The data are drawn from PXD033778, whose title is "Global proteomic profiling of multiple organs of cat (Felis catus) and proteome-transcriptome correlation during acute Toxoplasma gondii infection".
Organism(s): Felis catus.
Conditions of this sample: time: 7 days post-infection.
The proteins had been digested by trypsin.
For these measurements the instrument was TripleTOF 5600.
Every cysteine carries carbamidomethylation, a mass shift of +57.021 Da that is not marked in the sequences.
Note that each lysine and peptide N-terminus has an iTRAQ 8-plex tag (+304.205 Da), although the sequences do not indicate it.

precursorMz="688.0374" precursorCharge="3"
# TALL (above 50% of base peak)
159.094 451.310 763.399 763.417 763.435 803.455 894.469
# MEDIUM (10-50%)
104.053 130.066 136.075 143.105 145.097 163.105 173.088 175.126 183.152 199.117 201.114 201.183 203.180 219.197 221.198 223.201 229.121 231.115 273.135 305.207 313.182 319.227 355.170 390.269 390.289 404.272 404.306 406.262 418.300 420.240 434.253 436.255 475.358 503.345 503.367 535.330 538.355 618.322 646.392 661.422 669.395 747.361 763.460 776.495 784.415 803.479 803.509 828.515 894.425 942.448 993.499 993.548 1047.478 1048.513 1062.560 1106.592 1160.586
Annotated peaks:
451.310,y1
538.355,y2
669.395,y3
784.415,y4
436.255,b1
535.330,b2
763.435,b4
894.469,b5
993.548,b6
104.053,imm(M)
Best match: MVIDMVLATDMSK
P(correct): 99%
Chemical formula: C75[13C]14H156N20[15N]2O26S3; Theoretical neutral mass: 2061.1134 Da; Precursor error: -11.1 ppm; Share of listed intensity explained: 23%; Cleavages seen: 9 of 12; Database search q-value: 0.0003